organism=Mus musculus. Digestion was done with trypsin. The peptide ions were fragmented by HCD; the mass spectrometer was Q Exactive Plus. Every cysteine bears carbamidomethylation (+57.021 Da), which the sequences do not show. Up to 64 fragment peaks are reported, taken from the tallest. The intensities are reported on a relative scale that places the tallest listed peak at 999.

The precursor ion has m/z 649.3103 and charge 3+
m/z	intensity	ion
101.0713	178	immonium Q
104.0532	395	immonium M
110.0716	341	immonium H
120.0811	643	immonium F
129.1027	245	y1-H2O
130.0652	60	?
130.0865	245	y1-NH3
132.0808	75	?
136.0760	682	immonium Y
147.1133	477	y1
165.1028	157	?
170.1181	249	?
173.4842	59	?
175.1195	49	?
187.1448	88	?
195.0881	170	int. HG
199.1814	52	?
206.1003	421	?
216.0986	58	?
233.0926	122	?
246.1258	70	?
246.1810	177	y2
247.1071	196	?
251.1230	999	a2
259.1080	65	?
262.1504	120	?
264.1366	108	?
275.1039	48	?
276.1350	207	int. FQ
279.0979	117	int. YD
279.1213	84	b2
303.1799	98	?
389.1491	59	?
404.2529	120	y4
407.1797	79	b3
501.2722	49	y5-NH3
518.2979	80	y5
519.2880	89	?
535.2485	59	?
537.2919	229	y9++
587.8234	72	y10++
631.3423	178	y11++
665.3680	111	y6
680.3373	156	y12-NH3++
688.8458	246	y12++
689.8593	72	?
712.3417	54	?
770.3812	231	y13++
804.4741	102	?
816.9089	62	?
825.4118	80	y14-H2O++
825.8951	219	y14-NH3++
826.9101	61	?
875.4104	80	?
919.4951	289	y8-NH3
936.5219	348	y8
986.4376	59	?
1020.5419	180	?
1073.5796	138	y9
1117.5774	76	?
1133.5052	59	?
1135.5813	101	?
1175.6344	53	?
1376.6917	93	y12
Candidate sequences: {"MFQYDSTHGK[hydroxyisobutyryl]FNGTVK": "90%"}
Modifications: hydroxyisobutyrylation on K10; Precursor error: +2.6 ppm; Explained intensity: 70%; Bonds covered: 12 of 15; Measured neutral mass: 1944.909 Da; Specificity: one end was not made by the enzyme; Order not fixed by the main ion series: M1-F2, G9-K10, G13-T14